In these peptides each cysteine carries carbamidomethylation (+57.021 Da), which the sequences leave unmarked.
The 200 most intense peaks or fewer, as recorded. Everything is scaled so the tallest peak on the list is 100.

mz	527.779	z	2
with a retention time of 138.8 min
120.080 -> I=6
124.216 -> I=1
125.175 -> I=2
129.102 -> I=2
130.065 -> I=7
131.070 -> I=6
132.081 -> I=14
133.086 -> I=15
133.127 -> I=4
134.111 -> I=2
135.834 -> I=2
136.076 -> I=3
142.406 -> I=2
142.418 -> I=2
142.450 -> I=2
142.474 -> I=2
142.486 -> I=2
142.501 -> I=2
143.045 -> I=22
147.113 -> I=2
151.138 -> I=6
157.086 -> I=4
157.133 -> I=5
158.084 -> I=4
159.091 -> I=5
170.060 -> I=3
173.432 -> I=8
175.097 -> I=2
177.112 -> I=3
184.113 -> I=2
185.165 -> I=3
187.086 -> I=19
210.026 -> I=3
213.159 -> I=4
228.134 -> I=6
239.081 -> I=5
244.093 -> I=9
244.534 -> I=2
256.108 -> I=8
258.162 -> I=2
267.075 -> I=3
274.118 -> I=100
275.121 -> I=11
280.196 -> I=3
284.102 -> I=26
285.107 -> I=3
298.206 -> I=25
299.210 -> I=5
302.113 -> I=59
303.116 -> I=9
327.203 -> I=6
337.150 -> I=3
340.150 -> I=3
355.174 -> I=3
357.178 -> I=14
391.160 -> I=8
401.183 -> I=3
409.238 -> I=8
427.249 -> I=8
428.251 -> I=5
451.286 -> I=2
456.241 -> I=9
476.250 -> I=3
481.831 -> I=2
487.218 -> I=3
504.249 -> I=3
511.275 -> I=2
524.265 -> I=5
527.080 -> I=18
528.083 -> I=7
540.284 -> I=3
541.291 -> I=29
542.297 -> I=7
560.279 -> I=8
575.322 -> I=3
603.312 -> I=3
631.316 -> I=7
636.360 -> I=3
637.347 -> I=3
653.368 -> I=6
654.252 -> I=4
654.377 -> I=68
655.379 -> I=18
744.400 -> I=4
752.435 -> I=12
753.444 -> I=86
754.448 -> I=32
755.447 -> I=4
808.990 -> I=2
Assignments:
274.118,a2+
753.444,y6+
654.377,y5+
302.113,b2+
754.448,y6+ isotope
541.291,y4+
284.102,b2-H2O+
298.206,y2+
655.379,y5+ isotope
357.178,LNE internal
275.121,a2+ isotope
244.093,NE internal
303.116,b2+ isotope
427.249,y3+
409.238,y3-H2O+
391.160,NEF internal
542.297,y4+ isotope
120.080,immonium F
327.203,VLN internal
228.134,LN internal
151.138,y1+
159.091,immonium W
299.210,y2+ isotope
524.265,y4-NH3+
213.159,VL internal
133.127,y1-H2O+
755.447,y6+ 2nd isotope
401.183,b3+
285.107,b2-H2O+ isotope
185.165,VL-CO internal
637.347,y5-NH3+
636.360,y5-H2O+
280.196,y2-H2O+
504.249,LNEF internal
134.111,y1-NH3+
Proposed peptide: DWVLNEFK(+4) [confident]
Formula: C50H67[2H]4N11O14
Monoisotopic mass: 1053.5433 Da
Intensity explained: 69%
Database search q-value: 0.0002
Source protein: Probable ATP-dependent RNA helicase DDX5 (DDX5, P17844)
Protein positions: 381-388
Observed mass: 1053.543 Da

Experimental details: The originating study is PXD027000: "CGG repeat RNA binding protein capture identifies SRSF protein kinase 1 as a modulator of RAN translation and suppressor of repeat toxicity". The biological material was derived from Homo sapiens. Triplex SILAC HEK293T, PP7-tagged RNA baits captured with PCP-3xFLAG on M2 FLAG beads; on-bead DTT reduction and trypsin digestion; 50 cm PepMap C18 nano-LC, 180 min gradient; Orbitrap Fusion. Sample conditions: strain: HEK293T; material: cells; extract: FLAG pull-down of PP7-tagged RNA. The sample was digested using trypsin. These are HCD spectra acquired on Orbitrap Fusion.